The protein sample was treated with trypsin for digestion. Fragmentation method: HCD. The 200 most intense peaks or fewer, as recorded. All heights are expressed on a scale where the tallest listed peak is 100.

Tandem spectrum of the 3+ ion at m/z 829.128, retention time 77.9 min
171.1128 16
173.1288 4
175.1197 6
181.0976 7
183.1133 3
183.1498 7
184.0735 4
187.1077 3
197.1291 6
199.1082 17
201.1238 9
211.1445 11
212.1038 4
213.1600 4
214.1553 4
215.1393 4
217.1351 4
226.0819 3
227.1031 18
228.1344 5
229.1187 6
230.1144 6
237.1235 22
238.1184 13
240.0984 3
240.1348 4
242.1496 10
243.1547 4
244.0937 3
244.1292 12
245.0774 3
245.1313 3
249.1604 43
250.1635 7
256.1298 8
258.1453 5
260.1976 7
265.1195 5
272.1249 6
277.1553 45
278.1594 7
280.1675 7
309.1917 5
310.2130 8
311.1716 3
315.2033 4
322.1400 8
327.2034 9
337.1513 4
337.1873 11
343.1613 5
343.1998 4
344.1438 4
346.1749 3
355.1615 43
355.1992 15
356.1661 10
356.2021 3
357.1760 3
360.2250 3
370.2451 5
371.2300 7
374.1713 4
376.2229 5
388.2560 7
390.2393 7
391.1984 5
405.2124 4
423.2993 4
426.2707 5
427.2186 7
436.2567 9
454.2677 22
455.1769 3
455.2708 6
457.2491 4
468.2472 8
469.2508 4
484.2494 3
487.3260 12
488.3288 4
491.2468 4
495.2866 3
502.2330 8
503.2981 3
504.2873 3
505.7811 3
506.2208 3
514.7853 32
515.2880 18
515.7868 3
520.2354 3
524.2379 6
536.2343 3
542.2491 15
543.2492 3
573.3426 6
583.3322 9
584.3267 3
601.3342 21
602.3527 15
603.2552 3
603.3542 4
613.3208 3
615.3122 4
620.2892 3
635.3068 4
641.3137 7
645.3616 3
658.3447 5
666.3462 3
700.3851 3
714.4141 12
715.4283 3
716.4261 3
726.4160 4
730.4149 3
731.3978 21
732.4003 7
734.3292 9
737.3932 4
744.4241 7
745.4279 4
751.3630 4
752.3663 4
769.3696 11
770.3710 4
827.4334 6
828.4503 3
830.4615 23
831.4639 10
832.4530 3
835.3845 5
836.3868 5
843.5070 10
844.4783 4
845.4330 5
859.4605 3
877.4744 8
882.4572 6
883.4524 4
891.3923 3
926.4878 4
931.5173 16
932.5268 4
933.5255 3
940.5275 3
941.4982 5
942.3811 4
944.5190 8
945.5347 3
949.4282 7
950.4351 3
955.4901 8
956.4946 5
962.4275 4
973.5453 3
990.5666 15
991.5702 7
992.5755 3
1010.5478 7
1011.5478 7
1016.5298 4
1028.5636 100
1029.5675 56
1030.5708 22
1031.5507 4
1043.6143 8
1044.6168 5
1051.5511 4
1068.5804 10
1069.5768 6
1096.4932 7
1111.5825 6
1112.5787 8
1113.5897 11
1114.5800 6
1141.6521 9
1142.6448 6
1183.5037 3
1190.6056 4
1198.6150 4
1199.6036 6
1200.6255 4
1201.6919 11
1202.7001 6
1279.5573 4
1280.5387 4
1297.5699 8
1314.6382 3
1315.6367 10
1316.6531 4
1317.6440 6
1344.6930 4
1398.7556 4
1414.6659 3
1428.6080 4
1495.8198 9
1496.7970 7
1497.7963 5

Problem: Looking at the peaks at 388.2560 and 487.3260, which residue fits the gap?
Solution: Peak-to-peak difference 99.0700; matches valine (V), residue mass 99.0684.

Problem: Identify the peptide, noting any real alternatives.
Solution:
1. YILPGTVVFPEQLPTVEDVQLK [99%]

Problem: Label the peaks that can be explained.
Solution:
260.20,y2
388.26,y3
487.33,y4
602.35,y5
731.40,y6
931.52,y8
1028.56,y9
514.79,y9^2
1141.65,y10
1398.76,y12
1495.82,y13
277.16,b2
390.24,b3
645.36,b6
744.42,b7
843.51,b8
990.57,b9
370.25,y3-H2O
371.23,y3-NH3
457.25,y8-H2O^2
1010.55,y9-H2O
505.78,y9-H2O^2
726.42,b7-H2O
249.16,a2
238.12,int PGT-H2O
240.13,int GTV-H2O
256.13,int PGT
258.15,int GTV
337.15,int PEQ-H2O
343.16,int DVQ
344.14,int VED
355.16,int PEQ
355.20,int PGTV
374.17,int FPE
427.22,int PTVE
454.27,int PGTVV
468.25,int PEQL
502.23,int FPEQ
542.25,int PTVED
601.33,int PGTVVF
641.31,int PTVEDV
666.35,int PEQLPT
250.16,a2+i
278.16,b2+i
356.17,int PEQ+i
356.20,int PGTV+i
455.27,int PGTVV+i
469.25,int PEQL+i
488.33,y4+i
515.29,y9^2+i
515.79,y9^2+2i
543.25,int PTVED+i
603.35,y5+i
732.40,y6+i
745.43,b7+i
932.53,y8+i
933.53,y8+2i
991.57,b9+i
992.58,b9+2i
1011.55,y9-H2O+i
1029.57,y9+i
1030.57,y9+2i
Likely also present: TYGVDVPLVLMNSFNTNEDTQK/3 at m/z 829.07, with b2 265.12, b3 322.14, y3 376.22, y4 491.25, b5 536.23, y5 620.29, b6 635.31, y6 734.33, y7 835.38, y8 949.43, y9 1096.49, y11 1297.57, y12 1428.61